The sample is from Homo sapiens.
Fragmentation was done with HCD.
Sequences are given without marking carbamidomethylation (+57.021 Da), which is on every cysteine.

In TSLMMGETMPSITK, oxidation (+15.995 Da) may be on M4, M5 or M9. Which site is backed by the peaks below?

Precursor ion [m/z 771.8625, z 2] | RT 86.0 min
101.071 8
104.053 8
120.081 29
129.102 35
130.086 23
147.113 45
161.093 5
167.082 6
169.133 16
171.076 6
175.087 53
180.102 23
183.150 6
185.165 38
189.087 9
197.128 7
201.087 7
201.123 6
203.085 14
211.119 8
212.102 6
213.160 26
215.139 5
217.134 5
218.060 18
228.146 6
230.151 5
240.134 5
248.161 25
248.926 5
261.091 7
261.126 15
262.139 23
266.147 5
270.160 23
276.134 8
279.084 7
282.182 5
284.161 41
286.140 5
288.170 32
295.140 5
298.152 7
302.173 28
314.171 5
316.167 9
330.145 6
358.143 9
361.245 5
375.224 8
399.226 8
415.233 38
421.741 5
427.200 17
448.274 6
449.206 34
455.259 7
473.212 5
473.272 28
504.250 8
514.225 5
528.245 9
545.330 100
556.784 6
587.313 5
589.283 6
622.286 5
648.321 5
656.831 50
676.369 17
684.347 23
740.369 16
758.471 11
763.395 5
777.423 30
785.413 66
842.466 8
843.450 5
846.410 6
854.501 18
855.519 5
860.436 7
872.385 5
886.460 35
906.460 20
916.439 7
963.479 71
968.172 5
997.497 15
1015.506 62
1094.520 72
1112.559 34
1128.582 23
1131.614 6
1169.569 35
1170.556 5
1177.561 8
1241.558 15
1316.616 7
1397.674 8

site: M4 | peptide: TSLM(ox)MGETMPSITK. The observation of b4 at 449.206 and y10 at 1094.520 is consistent with M4 and inconsistent with M5. The signal assigned to b4 at 449.206, y9 at 963.479 and y10 at 1094.520 is compatible with M4 and not with M9.

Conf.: 99%
Marked peaks: 545.330 = y5, 1094.520 = y10, 963.479 = y9, 147.113 = y1, 284.161 = b3-H2O, 129.102 = y1-H2O, 449.206 = b4, 777.423 = y7, 302.173 = b3, 248.161 = y2, 130.086 = y1-NH3, 906.460 = y8, 676.369 = y6, 1241.558 = y11, 189.087 = b2, 399.226 = internal PSIT, 104.053 = immonium M, 1177.561 = y11-CH4SO, 448.274 = y4, 171.076 = b2-H2O, 161.093 = a2, 230.151 = y2-H2O, 361.245 = y3